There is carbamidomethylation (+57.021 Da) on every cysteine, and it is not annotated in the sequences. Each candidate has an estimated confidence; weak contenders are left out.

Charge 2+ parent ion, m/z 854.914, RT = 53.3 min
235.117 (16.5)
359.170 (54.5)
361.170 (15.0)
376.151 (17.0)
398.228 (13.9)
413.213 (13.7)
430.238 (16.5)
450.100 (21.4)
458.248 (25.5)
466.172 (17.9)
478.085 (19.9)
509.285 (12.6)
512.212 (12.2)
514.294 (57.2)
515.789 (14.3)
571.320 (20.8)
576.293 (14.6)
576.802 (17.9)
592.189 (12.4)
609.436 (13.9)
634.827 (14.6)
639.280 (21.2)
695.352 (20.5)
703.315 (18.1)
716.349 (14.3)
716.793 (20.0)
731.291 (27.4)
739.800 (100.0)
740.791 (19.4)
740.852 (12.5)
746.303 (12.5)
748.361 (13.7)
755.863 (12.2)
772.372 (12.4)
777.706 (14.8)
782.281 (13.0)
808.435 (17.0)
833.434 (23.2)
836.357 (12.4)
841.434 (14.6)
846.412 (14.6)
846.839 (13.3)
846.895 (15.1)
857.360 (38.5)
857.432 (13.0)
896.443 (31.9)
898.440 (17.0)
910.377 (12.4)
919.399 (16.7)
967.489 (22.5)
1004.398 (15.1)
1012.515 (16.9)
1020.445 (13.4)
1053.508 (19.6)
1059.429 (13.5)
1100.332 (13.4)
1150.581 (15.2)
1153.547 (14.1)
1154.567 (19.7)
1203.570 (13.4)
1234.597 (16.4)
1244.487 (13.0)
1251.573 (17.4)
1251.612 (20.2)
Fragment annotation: 359.17 [b3], 458.25 [b4], 509.29 [y3], 695.35 [y4], 772.37 [b7], 808.44 [y5], 846.41 [parent-NH3²⁺], 1234.60 [y9-NH3], 1251.61 [y9]
Potential peptides: {"MNLVAQDEIWK[+43.0058]YR": 0.90}
Bond coverage: 6 of 12
Order taken from the database: M1-L3, A5-D7, K11-R13

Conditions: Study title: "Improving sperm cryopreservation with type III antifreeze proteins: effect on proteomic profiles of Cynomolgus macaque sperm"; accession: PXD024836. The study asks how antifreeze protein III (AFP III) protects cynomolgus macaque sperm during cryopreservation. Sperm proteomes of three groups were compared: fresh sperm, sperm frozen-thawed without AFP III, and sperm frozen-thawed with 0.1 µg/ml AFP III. Experimental condition: organism: Macaca fascicularis; material: sperm. enzyme=trypsin. The peptides were measured on timsTOF Pro.